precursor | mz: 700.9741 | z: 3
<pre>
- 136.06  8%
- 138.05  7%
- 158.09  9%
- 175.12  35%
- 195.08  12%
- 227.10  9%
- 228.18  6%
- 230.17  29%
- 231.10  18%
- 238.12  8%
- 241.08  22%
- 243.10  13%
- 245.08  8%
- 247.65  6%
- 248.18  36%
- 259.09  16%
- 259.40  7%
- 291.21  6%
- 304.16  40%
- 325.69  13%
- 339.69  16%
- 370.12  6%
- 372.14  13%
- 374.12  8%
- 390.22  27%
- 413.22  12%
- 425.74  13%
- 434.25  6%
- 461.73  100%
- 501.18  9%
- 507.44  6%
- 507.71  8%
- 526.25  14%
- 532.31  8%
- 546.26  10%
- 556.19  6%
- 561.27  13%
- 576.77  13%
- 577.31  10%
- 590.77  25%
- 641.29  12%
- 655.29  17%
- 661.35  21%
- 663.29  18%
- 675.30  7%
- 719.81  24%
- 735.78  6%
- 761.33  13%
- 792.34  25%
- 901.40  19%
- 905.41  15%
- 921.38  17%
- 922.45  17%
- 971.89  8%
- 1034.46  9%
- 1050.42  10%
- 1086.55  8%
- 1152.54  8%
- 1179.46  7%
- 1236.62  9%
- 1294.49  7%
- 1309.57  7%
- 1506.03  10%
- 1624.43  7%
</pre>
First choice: [+229.1629]-RYEEDEEEETEEER, 99%
PTMs: a TMT 6/10/11-plex tag on the N-terminus; Molecular formula: C82[13C]4H130N21[15N]O39; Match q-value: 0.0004; Protein match: Protein KRI1 homolog (Kri1, A0A0G2JXS2); Protein positions: 250-263
Annotation:
ion	m/z
b5 2+	461.73
y2	304.16
y1	175.12
whole tag	230.17
y6	792.34
b7 2+	590.77
b9 2+	719.81
internal EE-H2O	241.08
b3-NH3	661.35
internal ET	231.10
y5	663.29
b8 2+	655.29
y7	921.38
b5	922.45
b3 2+	339.69
internal EE	259.09
b5-NH3	905.41
b6 2+	526.25
b10-H2O 2+	761.33
y8	1050.42
b6-NH3	1034.46
y1-NH3	158.09
b2-NH3	532.31
internal ED	245.08
internal EED	374.12
b8	1309.57
y10	1294.49
y9	1179.46

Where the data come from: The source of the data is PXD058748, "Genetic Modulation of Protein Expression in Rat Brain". Sample source (organism): Rattus norvegicus. Experimental condition: material: whole brain. The proteins were cleaved with trypsin. The instrument was Orbitrap Fusion, and the fragmentation method was HCD.